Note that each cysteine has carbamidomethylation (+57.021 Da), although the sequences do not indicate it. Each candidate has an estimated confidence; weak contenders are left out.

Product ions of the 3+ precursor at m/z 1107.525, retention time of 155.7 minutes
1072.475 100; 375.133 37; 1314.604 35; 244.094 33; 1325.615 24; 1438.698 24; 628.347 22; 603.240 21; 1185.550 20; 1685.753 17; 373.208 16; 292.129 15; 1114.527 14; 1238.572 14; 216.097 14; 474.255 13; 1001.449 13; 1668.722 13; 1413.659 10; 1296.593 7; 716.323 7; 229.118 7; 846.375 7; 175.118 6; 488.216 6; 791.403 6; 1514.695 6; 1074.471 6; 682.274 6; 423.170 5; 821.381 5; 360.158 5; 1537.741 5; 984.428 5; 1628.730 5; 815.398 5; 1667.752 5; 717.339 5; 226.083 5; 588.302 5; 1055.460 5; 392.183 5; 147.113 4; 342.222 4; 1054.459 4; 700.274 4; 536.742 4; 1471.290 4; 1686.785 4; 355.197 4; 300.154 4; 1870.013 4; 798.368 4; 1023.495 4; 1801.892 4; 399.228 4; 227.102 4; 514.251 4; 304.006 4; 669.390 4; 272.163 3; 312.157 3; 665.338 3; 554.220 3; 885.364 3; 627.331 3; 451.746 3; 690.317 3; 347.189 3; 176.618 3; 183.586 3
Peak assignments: 147.113 -> y1 +K, 373.208 -> y3 +PE, 474.255 -> y4 +T, 588.302 -> y5 +N, 717.339 -> y6 +E, 846.375 -> y7 +E, 1072.475 -> y9 +PE, 536.742 -> y9 2+, 1185.550 -> y10 +L, 1314.604 -> y11 +E, 1413.659 -> y12 +V, 1514.695 -> y13 +T, 244.094 -> b2 +NE, 375.133 -> b3 +M, 488.216 -> b4 +L, 603.240 -> b5 +D, 716.323 -> b6 +I, 815.398 -> b7 +V, 1001.449 -> b9 +DA, 1114.527 -> b10 +I, 355.197 -> y3-H2O, 229.118 -> y4-NH3 2+, 1054.459 -> y9-H2O, 1055.460 -> y9-NH3, 1296.593 -> y11-H2O, 1667.752 -> y15-H2O, 226.083 -> b2-H2O, 798.368 -> b7-NH3, 984.428 -> b9-NH3, 216.097 -> a2, 227.102 -> internal-PE, 292.129 -> internal-YQ, 300.154 -> internal-DAI, 360.158 -> internal-MLD, 423.170 -> internal-YQM, 700.274 -> internal-PEEENT
Suggested sequence: NEMLDIVDAIYQMVGNTVELPEEENTPEK
Confidence: 99%
Intensity explained: 67%; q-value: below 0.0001; Taxon: Homo sapiens; Stretches of unproven order: N1-E2, D8-A9, Y11-N16, P21-E22, P27-E28

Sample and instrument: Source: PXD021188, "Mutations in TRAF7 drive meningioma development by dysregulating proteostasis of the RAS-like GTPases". The sample is from Homo sapiens. Sample conditions: material: primary meningeal cells; extract: tryptic digest, total proteome. Digested with trypsin. Spectra were acquired on Q Exactive HF.